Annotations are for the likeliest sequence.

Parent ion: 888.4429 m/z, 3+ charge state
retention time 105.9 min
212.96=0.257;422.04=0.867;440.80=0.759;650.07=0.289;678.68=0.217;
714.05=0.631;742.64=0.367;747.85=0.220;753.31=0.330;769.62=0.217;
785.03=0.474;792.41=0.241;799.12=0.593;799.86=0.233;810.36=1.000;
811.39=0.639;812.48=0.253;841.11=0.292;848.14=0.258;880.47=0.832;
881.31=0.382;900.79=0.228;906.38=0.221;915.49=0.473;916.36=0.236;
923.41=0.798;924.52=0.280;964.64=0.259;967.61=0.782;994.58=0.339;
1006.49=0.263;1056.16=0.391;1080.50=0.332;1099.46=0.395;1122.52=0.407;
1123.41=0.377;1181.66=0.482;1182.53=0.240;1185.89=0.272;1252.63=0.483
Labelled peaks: 880.47 y8, 440.80 y8^2, 967.61 y9 +S, 1080.50 y10 +L, 1181.66 y11 +T, 1252.63 y12 +A, 848.14 y16^2, 1056.16 y20^2, 1185.89 y22^2 +M(ox)L, 792.41 b14^2, 422.04 b3-H2O, 650.07 b5-H2O or b11^2, 881.31 y8+i, 1182.53 y11+i
Candidates:
#1 EYM(ox)LDDSVEEALATLSPVLHSSIK - 0.90
Molecular formula: C116H187N27O42S
Monoisotopic mass: 2662.3048 Da
Error: +0.8 ppm
Matched intensity: 40%
Cleavages seen: 8 of 23
Order not fixed by the main ion series: E1-Y2, M3-L4, D5-V8, E9-L12, P17-K24

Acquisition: This sample is of Filifactor alocis origin. The study compares the whole proteomes of a Filifactor alocis reference strain and nine clinical oral isolates by label-free quantification, in triplicate cultures per strain. Strains carrying the RTX toxin gene ftxA are compared with strains lacking it. Plate-grown cells (FAA, anaerobic, 3 days) suspended in PBS, digested with PreOmics iST kit; nano-LC C18 (EASY-Spray) 110 min gradient, Orbitrap Fusion DDA, HCD ion trap MS/MS; pooled reference sample for Progenesis label-free quantification. Experimental condition: material: cells; medium: fastidious anaerobe agar; time: 3 days; extract: tryptic digest (PreOmics iST). Proteins were cut into peptides with trypsin. Which instrument and fragmentation? Orbitrap Fusion and HCD. The fragment scans are low resolution (about ±0.5 m/z).